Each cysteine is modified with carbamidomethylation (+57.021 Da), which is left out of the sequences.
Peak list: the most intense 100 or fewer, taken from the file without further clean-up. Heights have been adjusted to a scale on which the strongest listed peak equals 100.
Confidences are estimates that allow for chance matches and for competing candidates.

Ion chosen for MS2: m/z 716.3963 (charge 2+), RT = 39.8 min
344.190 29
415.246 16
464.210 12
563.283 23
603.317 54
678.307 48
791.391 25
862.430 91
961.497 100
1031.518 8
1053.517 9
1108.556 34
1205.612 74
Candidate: LIPFVALDVSSDR (0.99)
Mods: none
Calculated monoisotopic mass: 1430.7769 Da
Matched intensity: 88%
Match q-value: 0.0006
Assignments:
961.497  y9
862.430  y8
1205.612  y11
603.317  y11^2+
678.307  y6
1108.556  y10
791.391  y7
563.283  y5
464.210  y4

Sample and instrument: Sample source (organism): Arabidopsis thaliana. Protease for the digest: trypsin. Tandem mass spectra were obtained on Q Exactive.